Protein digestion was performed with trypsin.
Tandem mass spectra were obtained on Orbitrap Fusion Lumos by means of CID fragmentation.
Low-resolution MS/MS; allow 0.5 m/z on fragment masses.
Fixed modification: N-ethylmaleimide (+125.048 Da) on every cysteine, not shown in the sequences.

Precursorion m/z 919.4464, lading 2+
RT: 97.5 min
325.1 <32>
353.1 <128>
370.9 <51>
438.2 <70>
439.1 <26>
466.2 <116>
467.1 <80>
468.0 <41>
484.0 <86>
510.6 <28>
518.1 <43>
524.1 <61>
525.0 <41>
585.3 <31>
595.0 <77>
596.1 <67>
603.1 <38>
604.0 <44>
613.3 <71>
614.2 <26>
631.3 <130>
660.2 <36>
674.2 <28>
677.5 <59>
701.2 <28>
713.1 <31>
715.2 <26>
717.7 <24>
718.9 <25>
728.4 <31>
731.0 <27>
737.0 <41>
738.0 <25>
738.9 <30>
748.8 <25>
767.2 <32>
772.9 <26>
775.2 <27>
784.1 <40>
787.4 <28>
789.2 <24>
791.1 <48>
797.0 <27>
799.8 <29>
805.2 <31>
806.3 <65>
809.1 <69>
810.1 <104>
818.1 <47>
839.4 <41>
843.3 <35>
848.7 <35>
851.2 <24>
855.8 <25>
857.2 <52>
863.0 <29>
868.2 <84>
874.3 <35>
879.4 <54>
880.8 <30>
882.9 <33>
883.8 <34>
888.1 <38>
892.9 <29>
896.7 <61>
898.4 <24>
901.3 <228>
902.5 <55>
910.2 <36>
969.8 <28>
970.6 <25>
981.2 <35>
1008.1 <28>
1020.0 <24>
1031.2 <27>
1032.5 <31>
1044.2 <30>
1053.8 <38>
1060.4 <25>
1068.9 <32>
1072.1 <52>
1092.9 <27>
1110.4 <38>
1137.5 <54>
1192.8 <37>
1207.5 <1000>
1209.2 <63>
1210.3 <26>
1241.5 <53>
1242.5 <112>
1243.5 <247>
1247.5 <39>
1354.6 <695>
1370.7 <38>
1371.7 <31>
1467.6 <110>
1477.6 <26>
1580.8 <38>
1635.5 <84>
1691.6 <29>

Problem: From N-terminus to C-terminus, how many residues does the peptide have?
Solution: It has 15 residues.

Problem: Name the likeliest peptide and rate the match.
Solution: EQLIFPEINYDDVDK (confident, 99%)

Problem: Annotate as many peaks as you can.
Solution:
m/z 868.2: y7+
m/z 1110.4: y9+
m/z 1207.5: y10+
m/z 1354.6: y11+
m/z 1467.6: y12+
m/z 1580.8: y13+
m/z 484.0: b4+
m/z 631.3: b5+
m/z 728.4: b6+
m/z 1247.5: b10+
m/z 1477.6: b12+
m/z 353.1: b3-H2O+
m/z 466.2: b4-H2O+
m/z 613.3: b5-H2O+
m/z 839.4: b7-H2O+

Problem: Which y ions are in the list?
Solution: y7, y9, y10, y11, y12 and y13.

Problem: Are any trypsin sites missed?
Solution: There are none.